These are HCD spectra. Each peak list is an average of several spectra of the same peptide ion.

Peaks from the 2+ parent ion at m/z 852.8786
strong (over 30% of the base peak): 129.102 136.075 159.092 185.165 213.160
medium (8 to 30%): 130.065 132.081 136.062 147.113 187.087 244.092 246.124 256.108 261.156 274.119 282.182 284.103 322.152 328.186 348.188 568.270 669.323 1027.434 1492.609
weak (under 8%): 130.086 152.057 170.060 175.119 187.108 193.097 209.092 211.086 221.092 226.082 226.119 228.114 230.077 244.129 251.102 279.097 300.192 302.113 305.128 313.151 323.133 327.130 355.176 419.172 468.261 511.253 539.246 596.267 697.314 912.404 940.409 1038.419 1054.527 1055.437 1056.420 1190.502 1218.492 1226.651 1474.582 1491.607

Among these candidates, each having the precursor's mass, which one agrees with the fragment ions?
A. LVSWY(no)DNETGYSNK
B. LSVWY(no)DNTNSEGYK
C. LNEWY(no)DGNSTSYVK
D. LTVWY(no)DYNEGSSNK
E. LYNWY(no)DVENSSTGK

Result: A, LVSWY(no)DNETGYSNK. Counting the matched b and y ions gives 11 for A, 5 for B, 1 for C, 3 for D and 1 for E.

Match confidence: secure, 99%
Ions assigned:
185.165 → a2
159.092 → imm(W)
136.075 → imm(Y)
213.160 → b2
129.102 → y1-H2O
274.119 → internal SW
246.124 → internal SW-CO
348.188 → y3
147.113 → y1
568.270 → y5
256.108 → internal SW-H2O
244.092 → internal NE
1027.434 → y9
261.156 → y2
282.182 → b3-H2O
669.323 → y6
1492.609 → y12
130.086 → y1-NH3
226.082 → internal NE-H2O
511.253 → y4
912.404 → y8
244.129 → y2-NH3
187.108 → internal VS
230.077 → internal DN
193.097 → internal GY-CO
300.192 → b3
251.102 → internal YS
221.092 → internal GY
468.261 → b4-H2O
1474.582 → y12-H2O